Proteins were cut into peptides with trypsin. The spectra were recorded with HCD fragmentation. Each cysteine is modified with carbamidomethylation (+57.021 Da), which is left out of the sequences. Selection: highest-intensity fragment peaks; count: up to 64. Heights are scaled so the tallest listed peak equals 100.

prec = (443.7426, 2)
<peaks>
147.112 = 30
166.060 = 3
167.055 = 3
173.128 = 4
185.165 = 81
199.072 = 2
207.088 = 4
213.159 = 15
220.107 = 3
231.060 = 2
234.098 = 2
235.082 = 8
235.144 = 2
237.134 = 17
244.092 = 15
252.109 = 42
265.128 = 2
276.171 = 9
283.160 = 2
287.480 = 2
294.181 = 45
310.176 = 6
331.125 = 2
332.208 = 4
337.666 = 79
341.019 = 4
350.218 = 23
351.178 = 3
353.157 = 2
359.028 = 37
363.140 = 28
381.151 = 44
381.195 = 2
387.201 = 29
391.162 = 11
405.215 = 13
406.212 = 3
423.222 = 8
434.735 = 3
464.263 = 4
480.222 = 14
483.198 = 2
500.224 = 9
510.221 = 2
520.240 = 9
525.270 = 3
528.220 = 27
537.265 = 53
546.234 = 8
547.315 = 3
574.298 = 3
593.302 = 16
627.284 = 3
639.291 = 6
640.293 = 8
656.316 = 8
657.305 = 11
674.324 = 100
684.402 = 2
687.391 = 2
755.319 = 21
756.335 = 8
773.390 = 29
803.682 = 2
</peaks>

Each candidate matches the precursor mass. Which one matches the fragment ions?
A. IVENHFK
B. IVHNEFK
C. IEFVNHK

Option B: IVHNEFK. Match counts for b and y ions: 8 for A, 12 for B and 3 for C.

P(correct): 99%
Peaks accounted for:
147.112  y1
185.165  a2
213.159  b2
237.134  internal VH
244.092  internal NE
252.109  internal HN
276.171  y2-H2O
294.181  y2
332.208  b3-H2O
337.666  y5^2+
350.218  b3
351.178  internal VHN
363.140  internal HNE-H2O
381.151  internal HNE
387.201  y6^2+
391.162  internal NEF
405.215  y3-H2O
423.222  y3
434.735  parent-H2O^2+
464.263  b4
480.222  internal VHNE
520.240  y4-NH3
528.220  internal HNEF
537.265  y4
593.302  b5
656.316  y5-H2O
674.324  y5
773.390  y6